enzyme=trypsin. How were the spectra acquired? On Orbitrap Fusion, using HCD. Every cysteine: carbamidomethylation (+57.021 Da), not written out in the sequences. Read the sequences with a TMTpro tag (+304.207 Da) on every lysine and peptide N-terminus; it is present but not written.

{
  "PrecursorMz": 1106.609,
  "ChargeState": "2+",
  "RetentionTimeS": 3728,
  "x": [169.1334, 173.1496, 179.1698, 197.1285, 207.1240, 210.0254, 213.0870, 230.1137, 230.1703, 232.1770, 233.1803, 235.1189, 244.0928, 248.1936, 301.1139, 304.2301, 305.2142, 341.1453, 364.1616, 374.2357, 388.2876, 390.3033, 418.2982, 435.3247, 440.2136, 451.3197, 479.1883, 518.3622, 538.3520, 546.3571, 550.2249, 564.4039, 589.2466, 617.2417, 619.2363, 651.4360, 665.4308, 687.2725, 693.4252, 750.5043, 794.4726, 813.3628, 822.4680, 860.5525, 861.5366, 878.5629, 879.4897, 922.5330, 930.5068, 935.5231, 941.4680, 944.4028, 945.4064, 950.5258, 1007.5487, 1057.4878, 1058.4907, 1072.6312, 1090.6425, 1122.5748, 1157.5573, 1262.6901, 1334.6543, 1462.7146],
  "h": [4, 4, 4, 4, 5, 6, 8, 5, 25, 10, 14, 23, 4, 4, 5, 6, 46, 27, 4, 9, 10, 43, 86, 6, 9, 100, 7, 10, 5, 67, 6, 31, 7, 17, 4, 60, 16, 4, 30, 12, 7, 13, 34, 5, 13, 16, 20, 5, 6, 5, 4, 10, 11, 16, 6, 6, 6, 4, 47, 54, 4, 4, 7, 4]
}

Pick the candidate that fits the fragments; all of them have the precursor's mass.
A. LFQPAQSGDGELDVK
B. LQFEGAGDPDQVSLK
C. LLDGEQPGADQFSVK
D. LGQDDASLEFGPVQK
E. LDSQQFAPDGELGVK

Candidate B: LQFEGAGDPDQVSLK. b and y ions with a match: 3 for A, 17 for B, 2 for C, 2 for D and 2 for E.

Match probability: 0.99
Peak assignments: DP internal (213.0870), DQ internal (244.0928), GAGD internal (301.1139), cleaved tag (305.2142), PDQ internal (341.1453), a1 (390.3033), b1 (418.2982), PDQV internal (440.2136), y1 (451.3197), a2 (518.3622), b2 (546.3571), y2 (564.4039), y3 (651.4360), a3 (665.4308), b3 (693.4252), y4 (750.5043), a4 (794.4726), b4 (822.4680), y5-H2O (860.5525), y5-NH3 (861.5366), y5 (878.5629), b5 (879.4897), a6 (922.5330), b6 (950.5258), b7 (1007.5487), y7-H2O (1072.6312), y7 (1090.6425), b8 (1122.5748), y9 (1262.6901), b10 (1334.6543), b11 (1462.7146)